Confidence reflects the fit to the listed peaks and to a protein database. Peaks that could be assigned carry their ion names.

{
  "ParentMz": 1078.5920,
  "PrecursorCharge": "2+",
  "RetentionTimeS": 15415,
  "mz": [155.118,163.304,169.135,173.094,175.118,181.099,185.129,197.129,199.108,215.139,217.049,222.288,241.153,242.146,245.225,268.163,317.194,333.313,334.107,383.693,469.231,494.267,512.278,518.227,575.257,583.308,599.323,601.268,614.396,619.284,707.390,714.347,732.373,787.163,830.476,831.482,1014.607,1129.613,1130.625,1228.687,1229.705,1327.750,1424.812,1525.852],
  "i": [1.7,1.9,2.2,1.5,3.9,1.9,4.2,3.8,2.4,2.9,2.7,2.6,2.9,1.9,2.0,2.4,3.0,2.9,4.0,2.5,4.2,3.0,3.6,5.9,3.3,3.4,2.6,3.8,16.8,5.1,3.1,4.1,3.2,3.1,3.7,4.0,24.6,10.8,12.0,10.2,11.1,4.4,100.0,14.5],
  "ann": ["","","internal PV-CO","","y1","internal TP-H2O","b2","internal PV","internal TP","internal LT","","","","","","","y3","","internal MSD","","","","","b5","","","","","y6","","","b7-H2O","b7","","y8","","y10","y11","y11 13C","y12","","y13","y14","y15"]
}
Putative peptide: LAMSDLTPVVDAITDALLAAR
ID confidence: 99%
PTMs: none
Chemical formula: C94H162N24O31S
Error: +6.3 ppm
Cleavages seen: 12 of 20
Taxon: Homo sapiens
Observed mass: 2155.169 Da
Residues whose order the peaks leave open: L1-A2, M3-D5, A12-I13, T14-D15, A16-L18

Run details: Source organism: Homo sapiens. Recorded for this sample: material: colon mucosa biopsy (sigmoid); clinical group: ulcerative colitis (non-inflamed tissue); method: nanoLC C18, Q Exactive Plus, positive DDA, label-free. Enzymatic digestion was performed using trypsin. Dissociation method: HCD.